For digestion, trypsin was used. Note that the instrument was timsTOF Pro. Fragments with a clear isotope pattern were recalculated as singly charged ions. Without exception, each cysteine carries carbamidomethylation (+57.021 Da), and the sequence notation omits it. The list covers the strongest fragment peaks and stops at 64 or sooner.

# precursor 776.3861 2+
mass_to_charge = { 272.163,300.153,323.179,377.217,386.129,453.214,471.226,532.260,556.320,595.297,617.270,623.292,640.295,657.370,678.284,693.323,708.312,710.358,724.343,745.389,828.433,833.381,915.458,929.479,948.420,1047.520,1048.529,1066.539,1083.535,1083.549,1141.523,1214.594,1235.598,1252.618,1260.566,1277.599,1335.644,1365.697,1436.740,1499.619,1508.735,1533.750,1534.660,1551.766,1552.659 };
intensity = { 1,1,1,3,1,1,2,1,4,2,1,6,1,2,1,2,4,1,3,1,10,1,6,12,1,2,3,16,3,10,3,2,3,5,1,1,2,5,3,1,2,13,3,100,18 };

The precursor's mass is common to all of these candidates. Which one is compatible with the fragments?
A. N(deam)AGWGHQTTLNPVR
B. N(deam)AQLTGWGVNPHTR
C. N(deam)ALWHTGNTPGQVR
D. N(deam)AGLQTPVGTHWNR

N(deam)ALWHTGNTPGQVR, candidate C.

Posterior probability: 0.98
Peak assignments: y5 at 556.32 | y6 at 657.37 | y8 at 828.43 | y9 at 929.48 | y10 at 1066.54 | y11 at 1252.62 | y12 at 1365.70 | y13 at 1436.74 | b3 at 300.15 | b5 at 623.29 | b6 at 724.34 | y10-H2O at 1048.53 | y11-NH3 at 1235.60 | y13-NH3²⁺ at 710.36 | b12-H2O at 1260.57 | a3 at 272.16 | a5 at 595.30 | p at 1551.77